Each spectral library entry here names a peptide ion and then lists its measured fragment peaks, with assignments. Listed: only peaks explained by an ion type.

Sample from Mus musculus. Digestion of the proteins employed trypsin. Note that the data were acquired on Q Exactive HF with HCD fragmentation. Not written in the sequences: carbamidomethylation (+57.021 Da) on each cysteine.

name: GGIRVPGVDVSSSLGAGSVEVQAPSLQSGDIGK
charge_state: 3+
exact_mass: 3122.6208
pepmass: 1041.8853
| mz | height % | annotation |
| :--- | :--- | :--- |
| 129.103 | 9 | y1-H2O |
| 155.082 | 7 | PG internal |
| 187.108 | 9 | y2-NH3 |
| 204.135 | 15 | y2 |
| 228.135 | 8 | b3 |
| 229.118 | 7 | VE internal |
| 254.150 | 6 | VPG internal |
| 317.219 | 12 | y3 |
| 369.177 | 18 | PGVD internal |
| 384.236 | 15 | b4 |
| 426.236 | 16 | PSLQ internal |
| 455.310 | 8 | a5 |
| 468.246 | 7 | PGVDV internal |
| 475.775 | 6 | b10 2+ |
| 483.304 | 19 | b5 |
| 489.268 | 10 | y5 |
| 576.300 | 30 | y6 |
| 687.330 | 11 | y7-NH3 |
| 704.358 | 10 | y7 |
| 736.448 | 13 | b8 |
| 817.443 | 10 | y8 |
| 851.475 | 44 | b9 |
| 904.475 | 10 | y9 |
| 950.544 | 18 | b10 |
| 1001.528 | 100 | y10 |
| 1037.575 | 11 | b11 |
| 1072.565 | 41 | y11 |
| 1183.596 | 18 | y12-NH3 |
| 1193.630 | 9 | b13-H2O |
| 1200.623 | 12 | y12 |
| 1211.640 | 8 | b13 |
| 1296.730 | 9 | a14 |
| 1299.694 | 12 | y13 |
| 1324.724 | 11 | b14 |
| 1428.733 | 9 | y14 |
| 1452.784 | 7 | b16 |
Estimated probability: 0.99

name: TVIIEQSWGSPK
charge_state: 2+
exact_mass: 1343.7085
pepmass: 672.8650
| mz | height % | annotation |
| :--- | :--- | :--- |
| 129.103 | 100 | y1-H2O |
| 130.087 | 11 | y1-NH3 |
| 147.113 | 15 | y1 |
| 159.092 | 10 | immonium W |
| 173.129 | 93 | a2 |
| 183.113 | 14 | b2-H2O |
| 185.092 | 11 | SP internal |
| 201.124 | 66 | b2 |
| 226.155 | 9 | y2-H2O |
| 244.166 | 26 | y2 |
| 314.208 | 17 | b3 |
| 331.198 | 10 | y3 |
| 370.209 | 8 | y4-H2O |
| 574.300 | 12 | y5 |
| 661.332 | 10 | y6 |
| 789.391 | 11 | y7 |
| 900.423 | 8 | y8-H2O |
| 918.434 | 26 | y8 |
| 1031.517 | 21 | y9 |
| 1144.603 | 14 | y10 |
Estimated probability: 0.99

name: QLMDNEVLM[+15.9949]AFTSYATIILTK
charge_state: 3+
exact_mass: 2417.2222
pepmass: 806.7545
| mz | height % | annotation |
| :--- | :--- | :--- |
| 120.081 | 100 | immonium F |
| 129.102 | 15 | y1-H2O |
| 130.086 | 11 | y1-NH3 |
| 136.076 | 41 | immonium Y |
| 147.113 | 16 | y1 |
| 191.085 | 14 | M[+15.9949]A-CO internal |
| 197.129 | 17 | TI-H2O internal |
| 214.155 | 22 | a2 |
| 215.139 | 12 | TI internal |
| 219.080 | 17 | M[+15.9949]A internal |
| 224.140 | 10 | b2-H2O |
| 242.150 | 15 | b2 |
| 248.161 | 32 | y2 |
| 261.127 | 17 | LM[+15.9949] internal |
| 332.164 | 12 | LM[+15.9949]A internal |
| 343.161 | 13 | NEV internal |
| 361.245 | 33 | y3 |
| 474.329 | 36 | y4 |
| 488.215 | 10 | b4 |
| 688.461 | 15 | y6 |
| 713.293 | 11 | b6-H2O |
| 714.278 | 28 | b6-NH3 |
| 731.304 | 22 | b6 |
| 759.497 | 25 | y7 |
| 812.362 | 23 | b7-H2O |
| 813.347 | 19 | b7-NH3 |
| 830.371 | 24 | b7 |
| 922.561 | 10 | y8 |
| 925.444 | 12 | b8-H2O |
| 926.435 | 14 | b8-NH3 |
| 943.453 | 11 | b8 |
| 1009.599 | 17 | y9 |
| 1110.641 | 24 | y10 |
Estimated probability: 0.99

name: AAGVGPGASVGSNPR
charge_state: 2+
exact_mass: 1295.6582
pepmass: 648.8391
| mz | height % | annotation |
| :--- | :--- | :--- |
| 115.087 | 15 | a2 |
| 127.087 | 15 | GP-CO internal |
| 129.103 | 47 | GV-CO internal |
| 143.082 | 24 | b2 |
| 155.082 | 27 | GP internal |
| 157.097 | 6 | GV internal |
| 158.093 | 5 | y1-NH3 |
| 175.119 | 16 | y1 |
| 200.103 | 56 | b3 |
| 212.103 | 15 | NP internal |
| 214.119 | 5 | GVG internal |
| 226.119 | 14 | PGA internal |
| 254.151 | 11 | VGP internal |
| 255.145 | 27 | y2-NH3 |
| 272.172 | 21 | y2 |
| 283.140 | 9 | GPGA internal |
| 285.156 | 7 | AGVG internal |
| 313.151 | 6 | PGAS internal |
| 471.244 | 6 | y10 2+ |
| 473.248 | 5 | y4 |
| 530.269 | 54 | y5 |
| 629.337 | 23 | y6 |
| 716.370 | 62 | y7 |
| 787.408 | 23 | y8 |
| 844.429 | 37 | y9 |
| 941.482 | 74 | y10 |
| 998.503 | 100 | y11 |
| 1154.588 | 5 | y13 |
Estimated probability: 0.99

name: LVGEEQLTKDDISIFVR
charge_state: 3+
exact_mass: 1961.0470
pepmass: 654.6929
| mz | height % | annotation |
| :--- | :--- | :--- |
| 120.081 | 21 | immonium F |
| 159.077 | 15 | GE-CO internal |
| 175.119 | 27 | y1 |
| 185.165 | 100 | a2 |
| 187.072 | 33 | GE internal |
| 187.144 | 14 | LT-CO internal |
| 197.129 | 7 | LT-H2O internal |
| 213.160 | 19 | b2 |
| 215.139 | 11 | LT internal |
| 240.098 | 18 | EQ-H2O internal |
| 258.109 | 19 | EQ internal |
| 316.114 | 18 | GEE internal |
| 404.229 | 6 | y3-NH3 |
| 421.256 | 19 | y3 |
| 444.173 | 7 | GEEQ internal |
| 534.341 | 8 | y4 |
| 621.373 | 30 | y5 |
| 734.458 | 34 | y6 |
| 849.484 | 25 | y7 |
| 875.456 | 9 | y15 2+ |
| 875.957 | 13 | y15 2+ iso1 |
| 964.511 | 41 | y8 |
| 1092.606 | 36 | y9 |
| 1193.654 | 45 | y10 |
| 1306.738 | 15 | y11 |
| 1307.740 | 18 | y11 iso1 |
Estimated probability: 0.99